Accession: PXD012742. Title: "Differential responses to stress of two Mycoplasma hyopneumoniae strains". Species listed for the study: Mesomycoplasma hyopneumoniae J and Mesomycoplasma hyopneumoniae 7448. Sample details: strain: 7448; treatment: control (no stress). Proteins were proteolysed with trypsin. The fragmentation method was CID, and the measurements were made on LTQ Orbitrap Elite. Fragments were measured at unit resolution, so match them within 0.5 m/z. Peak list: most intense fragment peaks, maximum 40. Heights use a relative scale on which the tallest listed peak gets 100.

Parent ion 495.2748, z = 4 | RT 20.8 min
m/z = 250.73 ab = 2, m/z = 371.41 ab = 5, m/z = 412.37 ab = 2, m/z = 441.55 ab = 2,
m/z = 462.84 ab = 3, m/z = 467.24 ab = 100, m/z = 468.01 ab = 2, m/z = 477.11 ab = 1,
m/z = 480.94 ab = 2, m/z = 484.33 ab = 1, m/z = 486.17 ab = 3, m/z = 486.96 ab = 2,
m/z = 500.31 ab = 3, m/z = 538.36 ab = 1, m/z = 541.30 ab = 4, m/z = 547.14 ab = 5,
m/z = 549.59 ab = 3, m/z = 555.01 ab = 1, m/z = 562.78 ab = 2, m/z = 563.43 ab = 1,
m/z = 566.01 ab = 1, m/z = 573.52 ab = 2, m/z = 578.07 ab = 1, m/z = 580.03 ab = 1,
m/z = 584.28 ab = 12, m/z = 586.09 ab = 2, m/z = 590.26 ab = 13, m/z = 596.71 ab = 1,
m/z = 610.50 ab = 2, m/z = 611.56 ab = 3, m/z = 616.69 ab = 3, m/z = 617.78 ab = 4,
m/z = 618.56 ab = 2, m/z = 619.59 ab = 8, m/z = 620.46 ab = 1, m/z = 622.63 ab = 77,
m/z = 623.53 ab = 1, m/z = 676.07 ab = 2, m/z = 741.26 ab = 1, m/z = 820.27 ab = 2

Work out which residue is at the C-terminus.
Residue: lysine (K).

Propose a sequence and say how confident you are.
IPEGTFVHNIELKPGAGAK
Confidence: 99%
Next best: none close

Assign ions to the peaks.
250.73 y6^2 | 371.41 y8^2 | 500.31 y6 | 547.14 y16^3 | 549.59 y11^2 | 584.28 y17-18^3 | 590.26 y17^3 | 617.78 y12^2 | 619.59 b11^2 | 622.63 y18^3 | 676.07 b12^2 | 820.27 y16^2

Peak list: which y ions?
y6, y8, y11, y12, y16, y17 and y18.

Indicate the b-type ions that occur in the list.
b11 and b12.

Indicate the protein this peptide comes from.
Large ribosomal subunit protein uL2 (rplB, Q4AAE3, Mesomycoplasma hyopneumoniae), residues 136 to 154.